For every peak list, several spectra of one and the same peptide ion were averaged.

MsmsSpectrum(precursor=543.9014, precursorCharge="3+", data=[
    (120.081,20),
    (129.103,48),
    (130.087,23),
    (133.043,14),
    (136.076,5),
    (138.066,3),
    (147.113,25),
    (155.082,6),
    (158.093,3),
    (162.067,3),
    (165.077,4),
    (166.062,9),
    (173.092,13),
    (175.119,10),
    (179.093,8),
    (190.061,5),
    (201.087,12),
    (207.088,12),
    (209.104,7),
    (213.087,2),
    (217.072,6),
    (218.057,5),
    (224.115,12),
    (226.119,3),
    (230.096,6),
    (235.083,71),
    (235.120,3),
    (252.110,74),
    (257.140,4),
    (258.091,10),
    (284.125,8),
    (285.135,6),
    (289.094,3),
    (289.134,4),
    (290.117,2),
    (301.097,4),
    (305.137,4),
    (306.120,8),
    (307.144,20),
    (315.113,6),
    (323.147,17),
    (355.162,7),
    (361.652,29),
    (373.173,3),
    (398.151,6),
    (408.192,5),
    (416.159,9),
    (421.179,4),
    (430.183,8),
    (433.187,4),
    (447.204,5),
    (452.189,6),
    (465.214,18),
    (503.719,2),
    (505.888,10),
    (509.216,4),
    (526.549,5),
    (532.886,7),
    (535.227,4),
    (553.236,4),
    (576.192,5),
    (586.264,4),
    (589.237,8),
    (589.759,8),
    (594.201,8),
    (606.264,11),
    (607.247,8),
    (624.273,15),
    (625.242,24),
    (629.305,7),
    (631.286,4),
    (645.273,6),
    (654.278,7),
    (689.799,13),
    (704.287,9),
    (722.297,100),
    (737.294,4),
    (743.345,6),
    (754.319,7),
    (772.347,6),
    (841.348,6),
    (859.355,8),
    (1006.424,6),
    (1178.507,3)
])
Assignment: NHAETAFHPC[+57.0215]GTC[+57.0215]K, probability 0.99
Modifications: carbamidomethylation on C10 and carbamidomethylation on C13 | Source protein: Oxygen-dependent choline dehydrogenase (betA, P17444) | Position in protein: 466-479 | Taxon: Escherichia coli | Residues whose order the peaks leave open: none
Labelled peaks: 120.081 F immonium; 129.103 y1-H2O; 130.087 y1-NH3; 133.043 C(cam) immonium; 147.113 y1; 155.082 internal-TA-H2O; 173.092 internal-TA; 190.061 internal-C[+57.0215]G-CO; 201.087 internal-AE; 209.104 internal-HA; 218.057 internal-C[+57.0215]G; 224.115 a2; 230.096 internal-PC[+57.0215]-CO; 235.083 b2-NH3; 235.120 internal-HP; 252.110 b2; 257.140 internal-FH-CO; 258.091 internal-PC[+57.0215]; 285.135 internal-FH; 289.134 y2-H2O; 290.117 y2-NH3; 305.137 b3-H2O; 306.120 b3-NH3; 307.144 y2; 315.113 internal-PC[+57.0215]G; 323.147 b3; 361.652 y6^2; 373.173 internal-AETA; 408.192 y3; 416.159 internal-PC[+57.0215]GT; 421.179 y7-H2O^2; 430.183 y7^2; 447.204 y4-H2O; 452.189 b4; 465.214 y4; 503.719 y8^2; 505.888 y13^3; 535.227 b5-H2O; 553.236 b5; 576.192 internal-PC[+57.0215]GTC[+57.0215]; 589.759 y10^2; 606.264 b6-H2O; 607.247 b6-NH3; 624.273 b6; 625.242 y5; 645.273 y11-H2O^2; 654.278 y11^2; 689.799 y12^2; 704.287 y6-H2O; 722.297 y6; 754.319 b7-NH3; 841.348 y7-H2O; 859.355 y7; 1006.424 y8; 1178.507 y10

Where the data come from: The sample was sourced from Escherichia coli. Dissociation method: HCD.